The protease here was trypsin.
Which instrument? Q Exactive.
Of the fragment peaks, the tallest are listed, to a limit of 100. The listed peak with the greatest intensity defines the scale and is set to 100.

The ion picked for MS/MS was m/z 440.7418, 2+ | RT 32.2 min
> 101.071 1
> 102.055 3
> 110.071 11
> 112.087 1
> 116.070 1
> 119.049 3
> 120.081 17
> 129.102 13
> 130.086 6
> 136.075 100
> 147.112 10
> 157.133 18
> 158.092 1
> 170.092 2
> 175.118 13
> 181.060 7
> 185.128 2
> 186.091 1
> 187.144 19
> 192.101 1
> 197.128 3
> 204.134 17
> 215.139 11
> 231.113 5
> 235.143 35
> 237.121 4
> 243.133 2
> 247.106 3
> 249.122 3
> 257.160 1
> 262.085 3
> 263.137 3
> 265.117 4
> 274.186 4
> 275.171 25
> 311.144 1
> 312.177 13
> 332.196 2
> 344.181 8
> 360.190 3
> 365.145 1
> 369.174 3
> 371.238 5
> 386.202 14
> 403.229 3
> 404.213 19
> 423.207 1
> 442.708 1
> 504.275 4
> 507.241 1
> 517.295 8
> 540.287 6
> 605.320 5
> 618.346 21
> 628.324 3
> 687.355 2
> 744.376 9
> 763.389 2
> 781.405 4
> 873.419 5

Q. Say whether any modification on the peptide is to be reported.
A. No reportable modification.

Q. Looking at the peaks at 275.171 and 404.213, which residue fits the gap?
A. The gap amounts to 129.042; the matching residue is glutamate (E) at residue mass 129.043.

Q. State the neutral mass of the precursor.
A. Mass (neutral) 879.469 Da, computed as (m/z − 1.00728) × 2.

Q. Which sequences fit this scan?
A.
1. VYTIEAGK - very high, 99%

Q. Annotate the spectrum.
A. Imm-E = 102.055, y1-H2O+ = 129.102, y1-NH3+ = 130.086, Imm-Y = 136.075, y1+ = 147.112, int(TI-CO) = 187.144, int(TI-H2O) = 197.128, y2+ = 204.134, int(TI) = 215.139, a2+ = 235.143, int(YT-CO) = 237.121, int(IE) = 243.133, int(YT-H2O) = 247.106, y3-H2O+ = 257.160, b2+ = 263.137, int(YT) = 265.117, y3+ = 275.171, int(TIE) = 344.181, y4-H2O+ = 386.202, y4+ = 404.213, int(YTIE) = 507.241, y5+ = 517.295, y6+ = 618.346, y7-H2O+ = 763.389, y7+ = 781.405
Apparently also in the isolation window: AINM(ox)EGFVEHR [z=3] - y1+ = 175.118, b2+ = 185.128, y2+ = 312.177, y4+ = 540.287, y5+ = 687.355, y6+ = 744.376, y7+ = 873.419